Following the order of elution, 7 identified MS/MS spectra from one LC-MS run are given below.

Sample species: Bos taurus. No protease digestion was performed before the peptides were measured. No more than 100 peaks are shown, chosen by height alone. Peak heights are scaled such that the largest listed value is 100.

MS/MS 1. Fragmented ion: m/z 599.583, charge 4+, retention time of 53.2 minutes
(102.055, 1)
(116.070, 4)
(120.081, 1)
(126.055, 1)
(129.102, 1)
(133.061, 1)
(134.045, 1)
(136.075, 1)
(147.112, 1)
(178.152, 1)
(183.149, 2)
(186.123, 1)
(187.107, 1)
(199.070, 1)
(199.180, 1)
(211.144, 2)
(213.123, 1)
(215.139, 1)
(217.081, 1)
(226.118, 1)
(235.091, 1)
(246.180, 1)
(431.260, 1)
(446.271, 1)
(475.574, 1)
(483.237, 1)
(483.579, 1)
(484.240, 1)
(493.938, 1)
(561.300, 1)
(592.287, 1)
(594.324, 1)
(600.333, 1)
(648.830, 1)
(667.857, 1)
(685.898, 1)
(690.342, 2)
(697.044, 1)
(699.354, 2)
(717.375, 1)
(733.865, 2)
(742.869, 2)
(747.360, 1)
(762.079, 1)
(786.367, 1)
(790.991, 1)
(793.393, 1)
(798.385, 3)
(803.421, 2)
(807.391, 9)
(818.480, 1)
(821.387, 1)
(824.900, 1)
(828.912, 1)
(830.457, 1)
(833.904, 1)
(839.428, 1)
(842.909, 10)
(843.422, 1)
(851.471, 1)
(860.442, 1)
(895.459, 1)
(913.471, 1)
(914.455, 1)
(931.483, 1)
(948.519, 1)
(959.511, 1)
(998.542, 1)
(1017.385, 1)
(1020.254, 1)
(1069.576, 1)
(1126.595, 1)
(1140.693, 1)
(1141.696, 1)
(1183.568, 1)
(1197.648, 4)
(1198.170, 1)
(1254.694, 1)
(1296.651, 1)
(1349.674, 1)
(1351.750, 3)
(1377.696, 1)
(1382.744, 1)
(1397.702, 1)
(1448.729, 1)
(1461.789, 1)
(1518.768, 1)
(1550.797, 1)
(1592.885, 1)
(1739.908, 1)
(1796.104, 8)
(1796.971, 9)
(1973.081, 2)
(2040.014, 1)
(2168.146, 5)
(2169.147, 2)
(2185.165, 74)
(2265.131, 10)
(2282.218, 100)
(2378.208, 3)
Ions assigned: 2282.218 y(20) | 2185.165 y(19) | 2168.146 y(19)-NH3 | 183.149 a(2) | 211.144 b(2) | 1973.081 y(17) | 690.342 y(6) | 803.421 y(7) | 2169.147 y(19)-NH3 isotope | 931.483 y(8) | 561.300 y(5) | 1592.885 b(14) | 446.271 y(4) | 913.471 y(8)-H2O | 120.081 F immonium | 594.324 y(11)++ | 948.519 b(8) | 102.055 E immonium | 667.857 y(12)++ | 914.455 y(8)-NH3 | 186.123 y(3)-H2O++ | 215.139 y(2)-H2O
Proposed peptide: IPPDQQRLIFAGKQLEDGRTL
Reliability: probable
Calculated mass: 2394.3019 Da
Backbone bonds with an ion: 11 of 20

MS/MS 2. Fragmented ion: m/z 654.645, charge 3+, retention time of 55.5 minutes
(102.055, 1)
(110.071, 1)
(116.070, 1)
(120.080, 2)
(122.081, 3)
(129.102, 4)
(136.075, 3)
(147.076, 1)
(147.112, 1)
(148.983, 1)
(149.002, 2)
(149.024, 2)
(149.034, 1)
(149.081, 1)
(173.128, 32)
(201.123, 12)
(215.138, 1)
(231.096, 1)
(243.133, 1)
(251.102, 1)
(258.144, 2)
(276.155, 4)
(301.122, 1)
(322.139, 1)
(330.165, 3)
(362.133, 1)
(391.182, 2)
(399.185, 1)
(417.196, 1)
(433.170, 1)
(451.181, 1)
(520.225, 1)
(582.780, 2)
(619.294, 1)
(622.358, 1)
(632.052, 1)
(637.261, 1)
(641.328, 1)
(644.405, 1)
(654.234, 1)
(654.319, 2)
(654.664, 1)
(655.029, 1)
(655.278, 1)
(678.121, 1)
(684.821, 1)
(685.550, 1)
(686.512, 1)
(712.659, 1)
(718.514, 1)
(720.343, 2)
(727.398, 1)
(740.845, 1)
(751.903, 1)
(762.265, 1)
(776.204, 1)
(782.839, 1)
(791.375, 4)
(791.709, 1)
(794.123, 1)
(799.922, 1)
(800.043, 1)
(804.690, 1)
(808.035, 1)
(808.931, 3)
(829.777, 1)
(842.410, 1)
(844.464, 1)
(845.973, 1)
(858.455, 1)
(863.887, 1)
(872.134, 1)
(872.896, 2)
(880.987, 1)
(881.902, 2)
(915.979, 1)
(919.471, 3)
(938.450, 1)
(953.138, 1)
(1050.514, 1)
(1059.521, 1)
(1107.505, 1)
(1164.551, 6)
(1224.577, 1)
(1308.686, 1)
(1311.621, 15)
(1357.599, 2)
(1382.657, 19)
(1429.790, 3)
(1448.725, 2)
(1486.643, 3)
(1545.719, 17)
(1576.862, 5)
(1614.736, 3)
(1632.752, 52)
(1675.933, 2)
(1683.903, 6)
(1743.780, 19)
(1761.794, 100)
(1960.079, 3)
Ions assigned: 1761.794 y(15) | 1632.752 y(14) | 173.128 a(2) | 1382.657 y(12) | 1743.780 y(15)-H2O | 1545.719 y(13) | 1311.621 y(11) | 201.123 b(2) | 1164.551 y(10) | 129.102 y(1)-H2O | 276.155 y(2) | 791.375 y(7) | 136.075 Y immonium | 1614.736 y(14)-H2O | 919.471 y(8) | 330.165 b(3) | 872.896 y(15)-NH3++ | 258.144 y(2)-H2O | 582.780 y(10)++ | 391.182 y(3) | 120.080 F immonium | 720.343 y(6) | 619.294 y(5) | 520.225 y(4) | 243.133 LE internal | 1050.514 y(9) | 147.112 y(1) | 215.138 LE-CO internal | 322.139 SYA internal | 451.181 ESYA internal | 102.055 E immonium | 251.102 SY internal | 417.196 b(4) | 1224.577 b(11)-H2O | 399.185 b(4)-H2O
Proposed peptide: SLESYAFNMKATVEDEK
Reliability: confident
Calculated mass: 1960.9088 Da
Backbone bonds with an ion: 15 of 16
From protein: Heat shock cognate 71 kDa protein (HSPA8, P19120)

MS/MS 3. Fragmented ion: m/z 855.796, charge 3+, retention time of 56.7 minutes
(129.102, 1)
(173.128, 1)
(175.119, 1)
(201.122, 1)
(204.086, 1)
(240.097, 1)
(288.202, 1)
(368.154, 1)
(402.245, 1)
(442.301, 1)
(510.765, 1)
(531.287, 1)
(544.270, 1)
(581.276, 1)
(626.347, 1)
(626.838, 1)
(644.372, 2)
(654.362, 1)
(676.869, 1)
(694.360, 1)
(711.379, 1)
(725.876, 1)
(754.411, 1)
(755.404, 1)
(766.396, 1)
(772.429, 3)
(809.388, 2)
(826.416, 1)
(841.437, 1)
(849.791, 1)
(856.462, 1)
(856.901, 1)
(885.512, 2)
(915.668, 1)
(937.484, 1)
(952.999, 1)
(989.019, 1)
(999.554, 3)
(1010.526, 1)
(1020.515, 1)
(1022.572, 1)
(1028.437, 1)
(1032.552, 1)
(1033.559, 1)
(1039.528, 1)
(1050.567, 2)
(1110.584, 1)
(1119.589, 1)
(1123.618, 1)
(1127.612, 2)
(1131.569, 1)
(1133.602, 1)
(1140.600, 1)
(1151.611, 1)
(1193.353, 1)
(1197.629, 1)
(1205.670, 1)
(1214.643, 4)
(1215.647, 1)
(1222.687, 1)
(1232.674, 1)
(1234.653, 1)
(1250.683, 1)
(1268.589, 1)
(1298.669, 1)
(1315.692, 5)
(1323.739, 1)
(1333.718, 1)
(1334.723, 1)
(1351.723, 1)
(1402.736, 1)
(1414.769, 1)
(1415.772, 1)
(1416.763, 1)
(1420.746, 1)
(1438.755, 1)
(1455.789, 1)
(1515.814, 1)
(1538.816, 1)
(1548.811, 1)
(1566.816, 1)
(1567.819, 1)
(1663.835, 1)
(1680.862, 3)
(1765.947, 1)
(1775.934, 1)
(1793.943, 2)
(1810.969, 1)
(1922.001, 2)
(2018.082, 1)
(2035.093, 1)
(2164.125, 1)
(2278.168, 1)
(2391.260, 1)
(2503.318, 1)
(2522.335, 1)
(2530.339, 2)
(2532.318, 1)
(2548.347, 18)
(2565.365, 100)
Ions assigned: 2565.365 parent | 1315.692 y(11) | 1214.643 y(10) | 999.554 y(8) | 772.429 y(6) | 1680.862 b(15) | 885.512 y(7) | 809.388 b(7) | 1127.612 y(9) | 1793.943 b(16) | 1050.567 b(9) | 644.372 y(5) | 1922.001 b(17) | 1250.683 b(11) | 1222.687 a(11) | 1151.611 b(10) | 531.287 y(4) | 1351.723 b(12) | 1566.816 b(14) | 937.484 b(8) | 1232.674 b(11)-H2O | 1133.602 b(10)-H2O | 1515.814 y(13) | 1333.718 b(12)-H2O | 2164.125 b(19) | 1414.769 y(12) | 2035.093 b(18) | 1032.552 b(9)-H2O | 1548.811 b(14)-H2O | 402.245 y(3) | 1438.755 b(13) | 1298.669 y(11)-NH3 | 849.791 parent-H2O+++ | 2278.168 b(20) | 1663.835 b(15)-NH3 | 1775.934 b(16)-H2O | 1420.746 b(13)-H2O | 694.360 b(6) | 2391.260 b(21) | 1323.739 a(12) | 1123.618 a(10) | 175.119 y(1) | 1765.947 a(16) | 1022.572 a(9) | 581.276 b(5) | 1110.584 y(9)-NH3 | 1215.647 y(10) isotope | 1567.819 b(14) isotope | 240.097 b(2) | 952.999 b(17)-NH3++ | 1538.816 a(14) | 368.154 b(3) | 755.404 y(6)-NH3 | 1334.723 b(12)-H2O isotope | 288.202 y(2) | 442.301 KLTV internal | 1415.772 y(12) isotope | 1033.559 b(9)-H2O isotope | 754.411 y(6)-H2O
Proposed peptide: (pyro)-QQQGRLDKLTVTSQNLQLENLR
Reliability: confident
Calculated mass: 2564.3671 Da
Backbone bonds with an ion: 19 of 21

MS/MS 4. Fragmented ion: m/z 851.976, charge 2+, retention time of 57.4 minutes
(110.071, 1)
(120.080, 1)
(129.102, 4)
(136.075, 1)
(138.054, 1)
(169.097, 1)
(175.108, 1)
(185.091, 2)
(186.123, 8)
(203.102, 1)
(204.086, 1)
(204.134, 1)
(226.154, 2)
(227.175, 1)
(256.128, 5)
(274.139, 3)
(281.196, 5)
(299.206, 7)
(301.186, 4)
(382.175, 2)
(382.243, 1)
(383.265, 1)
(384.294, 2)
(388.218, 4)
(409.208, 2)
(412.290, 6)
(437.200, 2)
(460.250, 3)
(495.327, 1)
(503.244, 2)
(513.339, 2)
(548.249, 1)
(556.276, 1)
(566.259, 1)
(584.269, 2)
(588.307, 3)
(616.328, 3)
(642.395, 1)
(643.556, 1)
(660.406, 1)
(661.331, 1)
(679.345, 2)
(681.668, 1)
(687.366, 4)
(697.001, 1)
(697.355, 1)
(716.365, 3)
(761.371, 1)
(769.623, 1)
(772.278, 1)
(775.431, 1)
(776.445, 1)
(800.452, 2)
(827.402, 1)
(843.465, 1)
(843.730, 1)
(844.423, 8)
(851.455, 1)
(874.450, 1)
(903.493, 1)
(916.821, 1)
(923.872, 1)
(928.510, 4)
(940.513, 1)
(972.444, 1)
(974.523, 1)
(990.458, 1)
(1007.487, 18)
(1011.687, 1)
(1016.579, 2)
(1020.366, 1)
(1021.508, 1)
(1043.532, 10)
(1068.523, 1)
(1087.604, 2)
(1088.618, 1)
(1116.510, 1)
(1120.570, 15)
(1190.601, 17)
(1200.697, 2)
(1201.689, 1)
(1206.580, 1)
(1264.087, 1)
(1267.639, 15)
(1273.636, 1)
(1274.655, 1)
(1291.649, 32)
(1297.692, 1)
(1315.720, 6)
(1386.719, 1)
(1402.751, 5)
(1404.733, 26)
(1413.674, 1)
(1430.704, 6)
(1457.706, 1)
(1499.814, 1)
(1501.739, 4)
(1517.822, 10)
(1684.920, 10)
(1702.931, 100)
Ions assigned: 1702.931 parent | 1291.649 y(12) | 1404.733 y(13) | 1190.601 y(11) | 1043.532 y(10) | 1517.822 y(14) | 186.123 b(2) | 299.206 b(3) | 412.290 b(4) | 1315.720 b(12) | 1402.751 b(13) | 281.196 b(3)-H2O | 388.218 y(4) | 928.510 y(9) | 301.186 y(3) | 687.366 y(7) | 616.328 y(6) | 226.154 PK internal | 1016.579 b(9) | 503.244 y(5) | 384.294 a(4) | 185.091 SP internal | 513.339 b(5) | 1087.604 b(10) | 1200.697 b(11) | 800.452 y(8) | 1499.814 b(14) | 495.327 b(5)-H2O | 775.431 b(7) | 660.406 b(6) | 1273.636 y(12)-H2O | 903.493 b(8) | 1386.719 y(13)-H2O | 120.080 F immonium | 642.395 b(6)-H2O | 169.097 b(2)-NH3 | 227.175 IL internal | 204.134 y(2)
Proposed peptide: GKILTFDQLALDSPKG
Reliability: confident
Calculated mass: 1701.9301 Da
Backbone bonds with an ion: 13 of 15
From protein: Large ribosomal subunit protein eL18 (RPL18, Q5E973)
Probably co-isolated: TTAYFLYQQQGRLD, 2+, precursor 852.42. Ions: 203.102 b(2) | 274.139 b(3) | 437.200 b(4) | 460.250 y(4) | 584.269 b(5) | 588.307 y(5) | 697.355 b(6) | 716.365 y(6) | 844.423 y(7) | 1007.487 y(8) | 1120.570 y(9) | 1267.639 y(10) | 1430.704 y(11) | 1457.706 b(12) | 1501.739 y(12)

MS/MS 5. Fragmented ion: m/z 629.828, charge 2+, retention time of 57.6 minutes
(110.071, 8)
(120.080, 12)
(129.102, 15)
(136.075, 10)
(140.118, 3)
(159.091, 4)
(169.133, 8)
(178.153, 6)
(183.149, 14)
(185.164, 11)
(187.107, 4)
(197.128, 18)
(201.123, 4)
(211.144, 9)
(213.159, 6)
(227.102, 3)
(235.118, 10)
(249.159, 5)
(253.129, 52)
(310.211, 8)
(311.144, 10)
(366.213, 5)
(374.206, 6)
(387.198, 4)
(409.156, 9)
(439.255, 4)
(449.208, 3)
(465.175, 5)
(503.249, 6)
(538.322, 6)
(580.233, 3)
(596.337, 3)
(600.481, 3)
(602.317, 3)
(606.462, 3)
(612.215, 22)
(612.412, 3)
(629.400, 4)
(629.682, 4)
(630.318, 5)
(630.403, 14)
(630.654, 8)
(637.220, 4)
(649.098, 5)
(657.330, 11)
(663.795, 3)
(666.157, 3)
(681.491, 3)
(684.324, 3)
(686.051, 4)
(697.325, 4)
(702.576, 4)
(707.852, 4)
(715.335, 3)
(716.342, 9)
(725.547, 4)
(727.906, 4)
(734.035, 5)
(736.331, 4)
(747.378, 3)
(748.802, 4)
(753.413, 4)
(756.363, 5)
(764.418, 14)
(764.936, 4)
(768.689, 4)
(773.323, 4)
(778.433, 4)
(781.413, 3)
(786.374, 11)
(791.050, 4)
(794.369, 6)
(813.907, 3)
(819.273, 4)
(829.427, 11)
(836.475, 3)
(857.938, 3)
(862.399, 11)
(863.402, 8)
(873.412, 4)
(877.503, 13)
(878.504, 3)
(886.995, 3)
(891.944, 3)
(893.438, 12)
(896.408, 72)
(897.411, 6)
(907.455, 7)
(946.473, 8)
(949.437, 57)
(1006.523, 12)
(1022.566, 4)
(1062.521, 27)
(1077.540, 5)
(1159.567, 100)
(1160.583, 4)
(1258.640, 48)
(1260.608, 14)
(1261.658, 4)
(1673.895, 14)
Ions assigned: 1159.567 y(10) | 949.437 y(8) | 253.129 y(2) | 1258.640 parent | 1062.521 y(9) | 197.128 b(2) | 893.438 b(8) | 1006.523 b(9) | 657.330 y(6) | 786.374 y(7) | 235.118 y(2)-H2O | 136.075 Y immonium | 169.133 a(2) | 310.211 b(3) | 110.071 H immonium | 503.249 PIYE internal | 374.206 PIY internal | 366.213 y(3) | 602.317 b(5)
Proposed peptide: VPIYEGYALPH
Reliability: confident
Calculated mass: 1257.6394 Da
Backbone bonds with an ion: 7 of 10
Probably co-isolated: VPIVEPEILPDGDHDLK, 3+, precursor 629.34. Ions: 538.322 b(5) | 684.324 y(6) | 764.418 b(7) | 877.503 b(8) | 896.408 y(8)

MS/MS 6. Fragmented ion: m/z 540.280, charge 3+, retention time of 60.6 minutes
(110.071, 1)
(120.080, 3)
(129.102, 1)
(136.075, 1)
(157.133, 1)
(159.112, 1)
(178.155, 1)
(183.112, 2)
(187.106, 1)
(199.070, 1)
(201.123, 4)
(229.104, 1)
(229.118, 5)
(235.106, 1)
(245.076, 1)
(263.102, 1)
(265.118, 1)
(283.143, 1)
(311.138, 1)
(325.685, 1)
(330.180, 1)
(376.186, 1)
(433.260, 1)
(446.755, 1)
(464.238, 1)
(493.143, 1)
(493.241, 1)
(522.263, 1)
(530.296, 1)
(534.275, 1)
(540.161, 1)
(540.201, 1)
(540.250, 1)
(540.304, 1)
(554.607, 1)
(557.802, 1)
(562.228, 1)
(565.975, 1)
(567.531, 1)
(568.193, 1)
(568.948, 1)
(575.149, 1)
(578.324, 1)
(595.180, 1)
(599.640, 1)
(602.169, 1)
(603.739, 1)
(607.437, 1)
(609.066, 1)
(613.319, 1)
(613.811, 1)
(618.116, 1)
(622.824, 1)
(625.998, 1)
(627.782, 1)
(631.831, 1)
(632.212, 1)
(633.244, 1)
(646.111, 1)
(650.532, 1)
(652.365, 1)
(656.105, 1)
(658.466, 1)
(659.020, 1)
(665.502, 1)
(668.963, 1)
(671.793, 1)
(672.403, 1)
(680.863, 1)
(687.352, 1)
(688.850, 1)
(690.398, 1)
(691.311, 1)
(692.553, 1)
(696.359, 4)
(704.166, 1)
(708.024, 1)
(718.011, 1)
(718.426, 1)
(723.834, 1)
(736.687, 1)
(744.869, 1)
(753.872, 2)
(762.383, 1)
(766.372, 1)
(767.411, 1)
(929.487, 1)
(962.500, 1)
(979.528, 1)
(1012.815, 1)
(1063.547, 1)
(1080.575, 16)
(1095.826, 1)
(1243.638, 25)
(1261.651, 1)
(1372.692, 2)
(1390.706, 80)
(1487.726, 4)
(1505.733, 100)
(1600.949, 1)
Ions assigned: 1505.733 y(12) | 1390.706 y(11) | 1243.638 y(10) | 1080.575 y(9) | 229.118 b(2) | 1487.726 y(12)-H2O | 201.123 a(2) | 120.080 F immonium | 1372.692 y(11)-H2O | 979.528 y(8) | 1063.547 y(9)-NH3 | 283.143 FY-CO internal | 136.075 Y immonium | 376.186 b(3) | 962.500 y(8)-NH3 | 762.383 y(6)-NH3 | 235.106 DF-CO internal | 613.319 y(10)-H2O++ | 522.263 y(4) | 464.238 y(11)+++ | 263.102 DF internal | 613.811 y(10)-NH3++ | 311.138 FY internal | 446.755 y(7)++ | 534.275 parent-H2O+++ | 265.118 YT internal
Proposed peptide: IDFYTSITRARFE
Reliability: probable
Calculated mass: 1617.8151 Da
Backbone bonds with an ion: 7 of 12

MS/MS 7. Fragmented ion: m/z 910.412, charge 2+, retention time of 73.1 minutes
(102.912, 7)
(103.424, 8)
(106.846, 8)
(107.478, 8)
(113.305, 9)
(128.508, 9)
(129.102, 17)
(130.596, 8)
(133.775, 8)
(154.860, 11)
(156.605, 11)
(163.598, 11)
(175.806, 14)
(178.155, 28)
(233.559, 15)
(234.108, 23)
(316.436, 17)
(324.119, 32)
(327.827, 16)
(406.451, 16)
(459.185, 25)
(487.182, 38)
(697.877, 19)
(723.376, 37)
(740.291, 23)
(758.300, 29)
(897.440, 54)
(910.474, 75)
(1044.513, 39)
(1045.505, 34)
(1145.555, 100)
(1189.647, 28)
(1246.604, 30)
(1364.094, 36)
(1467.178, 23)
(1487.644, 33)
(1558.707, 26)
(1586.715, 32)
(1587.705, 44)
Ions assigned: 1145.555 y(10) | 897.440 y(8) | 1587.705 b(14) isotope | 1044.513 y(9) | 487.182 b(4) | 723.376 y(6) | 1487.644 b(13) | 1586.715 b(14) | 324.119 b(3) | 1246.604 y(11) | 758.300 b(7)-H2O | 1558.707 a(14) | 459.185 a(4) | 234.108 y(2)
Proposed peptide: (pyro)-QDPYSTTFSSFSRVTN
Reliability: confident
Calculated mass: 1818.8061 Da
Backbone bonds with an ion: 9 of 15
From protein: TBC1 domain family member 17 (TBC1D17, F1N196)